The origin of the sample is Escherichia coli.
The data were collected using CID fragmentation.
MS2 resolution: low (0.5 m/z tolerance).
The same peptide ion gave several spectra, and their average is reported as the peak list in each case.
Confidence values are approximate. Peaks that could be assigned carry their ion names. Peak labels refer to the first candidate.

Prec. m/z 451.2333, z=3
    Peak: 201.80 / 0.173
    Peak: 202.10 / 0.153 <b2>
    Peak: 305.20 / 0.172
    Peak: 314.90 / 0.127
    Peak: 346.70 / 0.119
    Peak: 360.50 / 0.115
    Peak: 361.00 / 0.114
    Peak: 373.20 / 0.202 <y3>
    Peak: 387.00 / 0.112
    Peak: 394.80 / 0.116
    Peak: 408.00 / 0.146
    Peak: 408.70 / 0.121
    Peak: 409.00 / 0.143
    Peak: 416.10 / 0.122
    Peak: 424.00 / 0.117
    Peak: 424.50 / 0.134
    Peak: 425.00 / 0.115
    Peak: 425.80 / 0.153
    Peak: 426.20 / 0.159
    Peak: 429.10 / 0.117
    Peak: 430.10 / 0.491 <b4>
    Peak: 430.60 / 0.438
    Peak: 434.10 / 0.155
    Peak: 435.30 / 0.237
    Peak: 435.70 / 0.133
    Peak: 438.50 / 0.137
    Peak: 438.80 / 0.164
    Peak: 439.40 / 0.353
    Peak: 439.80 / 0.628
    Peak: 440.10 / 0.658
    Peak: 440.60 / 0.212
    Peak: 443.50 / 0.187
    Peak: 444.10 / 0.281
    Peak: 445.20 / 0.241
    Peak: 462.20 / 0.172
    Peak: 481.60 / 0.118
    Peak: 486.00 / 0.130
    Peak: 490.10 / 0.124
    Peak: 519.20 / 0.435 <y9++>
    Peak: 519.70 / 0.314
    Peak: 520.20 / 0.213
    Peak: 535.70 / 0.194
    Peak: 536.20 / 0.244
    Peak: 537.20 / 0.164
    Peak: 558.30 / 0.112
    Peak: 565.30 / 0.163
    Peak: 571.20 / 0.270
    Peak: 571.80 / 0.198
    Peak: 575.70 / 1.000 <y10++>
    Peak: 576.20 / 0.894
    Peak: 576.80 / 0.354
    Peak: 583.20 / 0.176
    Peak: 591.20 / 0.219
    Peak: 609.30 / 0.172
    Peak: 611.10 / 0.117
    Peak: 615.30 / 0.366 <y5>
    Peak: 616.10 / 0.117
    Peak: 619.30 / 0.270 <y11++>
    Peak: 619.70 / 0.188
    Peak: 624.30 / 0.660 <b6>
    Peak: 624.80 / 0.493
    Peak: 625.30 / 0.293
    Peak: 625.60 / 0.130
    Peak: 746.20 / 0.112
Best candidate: NSLDHGIELPEK (prob. 0.99)
Modifications: none; Elemental formula: C58H94N16O21; Bond coverage: 7 of 11; Source protein: Chemotaxis protein CheA (cheA, P07363); Location: 380-391